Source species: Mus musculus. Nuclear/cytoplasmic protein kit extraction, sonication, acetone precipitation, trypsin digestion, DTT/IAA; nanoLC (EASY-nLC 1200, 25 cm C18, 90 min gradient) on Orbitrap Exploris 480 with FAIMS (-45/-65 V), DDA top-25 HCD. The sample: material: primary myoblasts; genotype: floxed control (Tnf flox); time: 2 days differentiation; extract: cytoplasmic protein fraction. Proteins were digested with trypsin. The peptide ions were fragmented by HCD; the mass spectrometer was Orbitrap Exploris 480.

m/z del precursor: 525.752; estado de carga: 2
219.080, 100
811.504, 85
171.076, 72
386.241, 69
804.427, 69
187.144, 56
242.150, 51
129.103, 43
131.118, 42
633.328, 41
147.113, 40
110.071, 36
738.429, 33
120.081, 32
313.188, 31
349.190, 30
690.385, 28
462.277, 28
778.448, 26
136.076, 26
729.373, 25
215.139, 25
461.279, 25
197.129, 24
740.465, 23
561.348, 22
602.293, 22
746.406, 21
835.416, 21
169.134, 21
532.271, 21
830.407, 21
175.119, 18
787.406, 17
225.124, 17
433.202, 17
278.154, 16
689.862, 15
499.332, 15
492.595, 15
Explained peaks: 147.113 is y1+ | 278.154 is y2+ | 349.190 is y3+ | 462.277 is y4+ | 561.348 is y5+ | 690.385 is y6+ | 804.427 is y7+ | 129.103 is y1-H2O+ | 787.406 is y7-NH3+ | 219.080 is a2+
Peptide candidates:
- DMNEVLAMK, 99%
Elemental formula: C43H75N11O15S2; Theoretical neutral mass: 1049.4886 Da; Matched intensity: 29%; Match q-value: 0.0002; Protein's organism: Mus musculus; Measured neutral mass: 1049.489 Da; Order not fixed by the main ion series: D1-M2